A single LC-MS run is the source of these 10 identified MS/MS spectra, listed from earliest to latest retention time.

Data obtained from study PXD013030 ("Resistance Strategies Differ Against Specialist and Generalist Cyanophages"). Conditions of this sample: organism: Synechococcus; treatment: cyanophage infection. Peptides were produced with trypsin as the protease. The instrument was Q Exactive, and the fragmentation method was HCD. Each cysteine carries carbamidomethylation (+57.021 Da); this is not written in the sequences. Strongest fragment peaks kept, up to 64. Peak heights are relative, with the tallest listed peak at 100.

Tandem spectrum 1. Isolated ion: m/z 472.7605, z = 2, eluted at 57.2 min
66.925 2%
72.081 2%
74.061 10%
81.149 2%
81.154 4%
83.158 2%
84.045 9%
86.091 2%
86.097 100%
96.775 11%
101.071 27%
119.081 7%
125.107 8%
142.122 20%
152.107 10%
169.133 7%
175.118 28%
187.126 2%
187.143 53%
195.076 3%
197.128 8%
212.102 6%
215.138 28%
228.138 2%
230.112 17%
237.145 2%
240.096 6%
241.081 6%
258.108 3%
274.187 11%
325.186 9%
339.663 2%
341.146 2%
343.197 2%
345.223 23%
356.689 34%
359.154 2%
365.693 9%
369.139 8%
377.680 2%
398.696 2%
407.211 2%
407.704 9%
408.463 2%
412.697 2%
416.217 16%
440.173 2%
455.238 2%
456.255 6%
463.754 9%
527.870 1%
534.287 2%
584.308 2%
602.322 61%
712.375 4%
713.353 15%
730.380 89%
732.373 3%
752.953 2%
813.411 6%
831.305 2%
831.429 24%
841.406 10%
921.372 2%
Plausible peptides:
  LTQEQAVR - 99%
PTMs: none | Chemical formula: C39H69N13O14 | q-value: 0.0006
Identified fragments:
imm. V: 72.081
imm. T: 74.061
imm. E-H2O: 84.045
imm. L/I: 86.097
imm. Q: 101.071
y1: 175.118
a2: 187.143
b2-H2O: 197.128
int TQ-H2O: 212.102
b2: 215.138
int TQ: 230.112
y4²⁺: 237.145
int QE-H2O: 240.096
int QE: 258.108
y2: 274.187
b3-H2O: 325.186
int TQE-H2O: 341.146
b3: 343.197
y3: 345.223
y6-H2O²⁺: 356.689
int TQE: 359.154
y6²⁺: 365.693
y7-H2O²⁺: 407.211
y7-NH3²⁺: 407.704
y7²⁺: 416.217
y4-NH3: 456.255
precursor-H2O²⁺: 463.754
y5-H2O: 584.308
y5: 602.322
y6-H2O: 712.375
y6-NH3: 713.353
y6: 730.380
y7-H2O: 813.411
y7: 831.429

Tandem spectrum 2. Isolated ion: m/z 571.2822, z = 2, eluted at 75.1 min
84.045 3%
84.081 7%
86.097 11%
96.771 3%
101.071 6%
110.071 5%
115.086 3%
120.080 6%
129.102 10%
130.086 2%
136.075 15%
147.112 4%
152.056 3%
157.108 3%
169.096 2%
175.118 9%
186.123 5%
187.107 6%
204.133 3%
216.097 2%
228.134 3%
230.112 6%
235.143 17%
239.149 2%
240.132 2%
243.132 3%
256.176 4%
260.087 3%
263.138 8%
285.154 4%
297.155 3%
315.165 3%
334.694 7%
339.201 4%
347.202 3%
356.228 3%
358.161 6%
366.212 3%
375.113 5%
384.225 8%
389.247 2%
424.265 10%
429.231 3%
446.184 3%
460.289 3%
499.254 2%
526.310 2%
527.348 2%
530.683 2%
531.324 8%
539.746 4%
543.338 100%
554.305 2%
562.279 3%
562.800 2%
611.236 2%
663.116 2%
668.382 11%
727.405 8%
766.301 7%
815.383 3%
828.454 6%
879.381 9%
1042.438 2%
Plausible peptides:
  SGDDVHALTAR - 99%
PTMs: none | Chemical formula: C46H76N16O18 | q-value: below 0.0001
Identified fragments:
imm. L/I: 86.097
imm. H: 110.071
y1-H2O: 157.108
y1: 175.118
b3: 260.087
y6²⁺: 334.694
y3: 347.202
b4: 375.113
y7²⁺: 384.225
y4: 460.289
y9²⁺: 499.254
y5: 531.324
precursor-H2O²⁺: 562.279
b6: 611.236
y6: 668.382

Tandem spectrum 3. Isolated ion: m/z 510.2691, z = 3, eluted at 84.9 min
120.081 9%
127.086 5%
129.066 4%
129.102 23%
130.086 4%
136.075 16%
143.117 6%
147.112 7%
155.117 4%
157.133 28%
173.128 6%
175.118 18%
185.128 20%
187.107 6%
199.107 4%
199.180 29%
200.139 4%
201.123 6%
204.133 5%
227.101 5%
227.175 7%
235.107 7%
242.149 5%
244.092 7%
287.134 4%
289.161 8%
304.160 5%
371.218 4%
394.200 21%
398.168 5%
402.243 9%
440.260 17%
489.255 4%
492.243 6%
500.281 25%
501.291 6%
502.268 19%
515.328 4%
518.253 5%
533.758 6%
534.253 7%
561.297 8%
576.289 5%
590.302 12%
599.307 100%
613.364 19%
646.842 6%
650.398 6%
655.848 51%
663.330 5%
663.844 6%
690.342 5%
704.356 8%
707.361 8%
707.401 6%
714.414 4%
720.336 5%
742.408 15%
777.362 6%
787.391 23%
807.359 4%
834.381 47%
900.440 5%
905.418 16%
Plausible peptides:
  RTLEIEPENQTAK - 99%
PTMs: none | Chemical formula: C64H109N19O24 | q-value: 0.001
Identified fragments:
y1-H2O: 129.102
y1-NH3: 130.086
y1: 147.112
y2-H2O: 200.139
y2-NH3: 201.123
y7²⁺: 394.200
b4: 500.281
y5: 561.297
b5: 613.364
y6: 690.342
a6: 714.414
b6: 742.408
y7: 787.391

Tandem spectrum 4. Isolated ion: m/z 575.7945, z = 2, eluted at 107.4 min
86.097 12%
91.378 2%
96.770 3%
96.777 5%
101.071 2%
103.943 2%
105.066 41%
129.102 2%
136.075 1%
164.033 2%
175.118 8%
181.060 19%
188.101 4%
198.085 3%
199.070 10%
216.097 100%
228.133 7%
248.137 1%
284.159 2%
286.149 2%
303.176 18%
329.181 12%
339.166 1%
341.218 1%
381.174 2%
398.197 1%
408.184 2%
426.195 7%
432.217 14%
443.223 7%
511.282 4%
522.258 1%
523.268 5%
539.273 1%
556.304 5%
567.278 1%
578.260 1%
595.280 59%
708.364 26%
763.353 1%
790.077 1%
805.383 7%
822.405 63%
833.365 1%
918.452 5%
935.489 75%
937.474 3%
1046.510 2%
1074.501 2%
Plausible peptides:
  SQLNIYEQR - 99%
PTMs: none | Chemical formula: C49H79N15O17 | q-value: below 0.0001
Identified fragments:
imm. L/I: 86.097
imm. Q: 101.071
imm. Y: 136.075
y1: 175.118
a2: 188.101
b2-H2O: 198.085
b2-NH3: 199.070
b2: 216.097
int LN: 228.133
y2-NH3: 286.149
y2: 303.176
b3: 329.181
int LNI: 341.218
b4-NH3: 426.195
y3: 432.217
b4: 443.223
y8-H2O²⁺: 523.268
b5: 556.304
precursor-NH3²⁺: 567.278
y4-NH3: 578.260
y4: 595.280
y5: 708.364
y6-NH3: 805.383
y6: 822.405
y7: 935.489

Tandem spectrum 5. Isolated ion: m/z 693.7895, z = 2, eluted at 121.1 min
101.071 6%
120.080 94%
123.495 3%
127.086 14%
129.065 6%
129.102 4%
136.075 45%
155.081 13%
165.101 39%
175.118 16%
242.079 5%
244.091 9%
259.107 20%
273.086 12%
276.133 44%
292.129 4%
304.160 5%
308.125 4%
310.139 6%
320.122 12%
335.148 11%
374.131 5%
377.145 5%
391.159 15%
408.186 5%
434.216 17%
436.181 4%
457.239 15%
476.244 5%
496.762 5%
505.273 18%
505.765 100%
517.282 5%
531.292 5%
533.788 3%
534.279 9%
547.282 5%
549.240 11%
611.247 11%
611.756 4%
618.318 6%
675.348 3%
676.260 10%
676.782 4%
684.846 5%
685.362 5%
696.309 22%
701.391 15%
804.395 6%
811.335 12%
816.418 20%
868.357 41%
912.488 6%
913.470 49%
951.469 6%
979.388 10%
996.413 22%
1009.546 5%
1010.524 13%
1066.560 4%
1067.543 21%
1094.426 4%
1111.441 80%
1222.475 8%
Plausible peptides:
  FQDQGDFDVCR - 99%
PTMs: only the fixed ones | Chemical formula: C58H83N17O21S | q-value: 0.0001
Identified fragments:
imm. Q: 101.071
imm. F: 120.080
y1: 175.118
int QD: 244.091
b2-NH3: 259.107
b2: 276.133
int GDF: 320.122
y2: 335.148
b3-NH3: 374.131
b3: 391.159
y3: 434.216
y4: 549.240
y10-H2O²⁺: 611.247
y5: 696.309
y6: 811.335
y7: 868.357
y8-NH3: 979.388
y8: 996.413
y9: 1111.441
y10-NH3: 1222.475

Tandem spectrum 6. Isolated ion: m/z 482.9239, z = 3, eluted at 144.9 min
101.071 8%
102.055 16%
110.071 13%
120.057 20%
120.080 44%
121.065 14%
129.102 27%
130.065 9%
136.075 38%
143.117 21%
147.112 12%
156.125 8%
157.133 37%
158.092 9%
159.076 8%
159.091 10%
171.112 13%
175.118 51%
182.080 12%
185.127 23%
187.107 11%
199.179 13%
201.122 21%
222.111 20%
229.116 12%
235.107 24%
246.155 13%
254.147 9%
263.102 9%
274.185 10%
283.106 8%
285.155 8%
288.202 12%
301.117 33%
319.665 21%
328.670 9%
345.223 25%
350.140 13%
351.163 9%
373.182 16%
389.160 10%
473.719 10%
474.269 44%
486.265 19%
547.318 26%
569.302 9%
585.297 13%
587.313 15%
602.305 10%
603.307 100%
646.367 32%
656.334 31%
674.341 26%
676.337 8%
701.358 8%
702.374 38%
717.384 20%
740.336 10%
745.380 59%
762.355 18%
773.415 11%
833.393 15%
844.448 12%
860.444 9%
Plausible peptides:
  RTDLTSAVEEAVR - 99%
PTMs: none | Chemical formula: C59H103N19O23 | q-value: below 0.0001
Identified fragments:
imm. E: 102.055
int AV-CO: 143.117
y1-NH3: 158.092
int SA: 159.076
int AV: 171.112
y1: 175.118
int DL-CO: 201.122
int DL: 229.116
y2: 274.185
b5-H2O²⁺: 285.155
b6-H2O²⁺: 328.670
y3: 345.223
b3: 373.182
y4: 474.269
b4: 486.265
b5-H2O: 569.302
y5-H2O: 585.297
b5: 587.313
y5: 603.307
b6-H2O: 656.334
b6: 674.341
y6: 702.374
a7: 717.384
b7: 745.380
y7: 773.415
b8: 844.448
y8: 860.444

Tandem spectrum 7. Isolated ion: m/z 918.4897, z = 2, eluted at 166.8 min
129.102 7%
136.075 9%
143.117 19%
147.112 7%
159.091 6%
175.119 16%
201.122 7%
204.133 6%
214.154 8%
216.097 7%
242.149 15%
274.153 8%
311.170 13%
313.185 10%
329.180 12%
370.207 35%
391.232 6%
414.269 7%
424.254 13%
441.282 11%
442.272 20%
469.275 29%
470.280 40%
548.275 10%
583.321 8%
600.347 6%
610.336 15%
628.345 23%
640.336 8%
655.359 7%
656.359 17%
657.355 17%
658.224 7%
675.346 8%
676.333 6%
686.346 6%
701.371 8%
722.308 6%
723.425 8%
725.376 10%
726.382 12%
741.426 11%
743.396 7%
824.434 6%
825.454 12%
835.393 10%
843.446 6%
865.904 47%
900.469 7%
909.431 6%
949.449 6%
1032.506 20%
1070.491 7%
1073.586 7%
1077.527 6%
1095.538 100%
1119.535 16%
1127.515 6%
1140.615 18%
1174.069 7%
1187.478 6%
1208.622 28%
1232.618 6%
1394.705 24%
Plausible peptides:
  GGTLLWIPQETHEINK - 90%
PTMs: none | Chemical formula: C83H130N22O25 | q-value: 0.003
Identified fragments:
y1-H2O: 129.102
y1: 147.112
imm. W: 159.091
b3: 216.097
b4-H2O: 311.170
b4: 329.180
a5: 414.269
b5-H2O: 424.254
b5: 442.272
y9²⁺: 548.275
a6: 600.347
b6-H2O: 610.336
b6: 628.345
y5: 640.336
int PQETHE: 722.308
b7-H2O: 723.425
b7: 741.426
y9-H2O: 1077.527
y9: 1095.538
y10: 1208.622
y11: 1394.705

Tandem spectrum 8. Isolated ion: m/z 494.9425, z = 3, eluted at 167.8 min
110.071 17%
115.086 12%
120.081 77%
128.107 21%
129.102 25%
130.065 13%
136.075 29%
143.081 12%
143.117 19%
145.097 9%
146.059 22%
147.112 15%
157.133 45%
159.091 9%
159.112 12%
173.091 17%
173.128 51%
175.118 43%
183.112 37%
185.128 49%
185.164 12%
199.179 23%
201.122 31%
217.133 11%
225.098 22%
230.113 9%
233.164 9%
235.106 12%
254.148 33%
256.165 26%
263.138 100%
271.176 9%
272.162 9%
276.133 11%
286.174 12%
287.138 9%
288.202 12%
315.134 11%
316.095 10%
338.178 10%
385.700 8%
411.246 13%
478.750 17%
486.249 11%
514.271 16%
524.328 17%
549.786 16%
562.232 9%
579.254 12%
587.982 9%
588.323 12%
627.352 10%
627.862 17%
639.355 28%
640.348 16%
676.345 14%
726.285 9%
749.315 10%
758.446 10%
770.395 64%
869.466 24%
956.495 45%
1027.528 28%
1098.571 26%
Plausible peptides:
  VTALAASVMDLHVR - 99%
PTMs: none | Chemical formula: C64H111N19O19S | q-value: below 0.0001
Identified fragments:
imm. H: 110.071
a2: 173.128
y1: 175.118
b2-H2O: 183.112
b2: 201.122
int AAS: 230.113
b3-H2O: 254.148
int ALA: 256.165
b3: 272.162
int TAL: 286.174
y6²⁺: 385.700
y3: 411.246
y8²⁺: 478.750
y9²⁺: 514.271
y4: 524.328
y10²⁺: 549.786
y5: 639.355
y6: 770.395
y7: 869.466
y8: 956.495
y9: 1027.528
y10: 1098.571

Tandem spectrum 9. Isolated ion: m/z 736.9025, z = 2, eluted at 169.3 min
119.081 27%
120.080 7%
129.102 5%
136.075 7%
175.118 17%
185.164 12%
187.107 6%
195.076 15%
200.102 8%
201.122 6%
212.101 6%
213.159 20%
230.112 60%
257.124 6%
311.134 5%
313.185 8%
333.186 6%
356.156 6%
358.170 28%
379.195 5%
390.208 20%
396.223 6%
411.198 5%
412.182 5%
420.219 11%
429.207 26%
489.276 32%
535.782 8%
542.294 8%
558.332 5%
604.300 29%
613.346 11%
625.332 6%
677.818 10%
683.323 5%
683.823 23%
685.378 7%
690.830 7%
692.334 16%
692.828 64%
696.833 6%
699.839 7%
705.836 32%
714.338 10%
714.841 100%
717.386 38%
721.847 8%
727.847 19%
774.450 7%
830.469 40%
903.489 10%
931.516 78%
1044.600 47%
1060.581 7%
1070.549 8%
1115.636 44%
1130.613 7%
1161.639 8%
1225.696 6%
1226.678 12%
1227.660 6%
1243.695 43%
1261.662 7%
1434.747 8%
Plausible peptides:
  TQQALTLLDVGTGR - 99%
PTMs: none | Chemical formula: C62H109N19O22 | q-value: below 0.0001
Identified fragments:
y1: 175.118
int QA: 200.102
b2-H2O: 212.101
b2: 230.112
int QQ: 257.124
int QAL: 313.185
y3: 333.186
b3: 358.170
y4: 390.208
b4-H2O: 411.198
b4-NH3: 412.182
b4: 429.207
y5: 489.276
b5: 542.294
y6: 604.300
y12-H2O²⁺: 613.346
b6-H2O: 625.332
y7: 717.386
y8: 830.469
y9: 931.516
y10: 1044.600
y11: 1115.636
y12-NH3: 1226.678
y12: 1243.695

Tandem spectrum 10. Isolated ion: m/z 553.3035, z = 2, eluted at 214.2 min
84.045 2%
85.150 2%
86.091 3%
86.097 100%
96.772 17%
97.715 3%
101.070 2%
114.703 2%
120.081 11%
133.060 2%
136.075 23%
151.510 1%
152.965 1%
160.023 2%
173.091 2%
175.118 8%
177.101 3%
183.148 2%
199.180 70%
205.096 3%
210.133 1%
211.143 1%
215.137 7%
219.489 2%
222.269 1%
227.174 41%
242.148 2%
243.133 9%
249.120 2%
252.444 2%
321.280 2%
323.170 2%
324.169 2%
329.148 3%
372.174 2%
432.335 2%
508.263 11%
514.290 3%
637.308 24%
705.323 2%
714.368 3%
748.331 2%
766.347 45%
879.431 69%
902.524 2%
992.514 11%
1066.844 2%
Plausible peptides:
  LLIEEFWR - 99%
PTMs: none | Chemical formula: C54H80N12O13 | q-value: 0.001
Identified fragments:
imm. E-H2O: 84.045
imm. L/I: 86.097
imm. F: 120.081
y1: 175.118
a2: 199.180
int IE-CO: 215.137
b2: 227.174
int IE: 243.133
int IEE: 372.174
y3: 508.263
y4: 637.308
y5-H2O: 748.331
y5: 766.347
y6: 879.431
y7: 992.514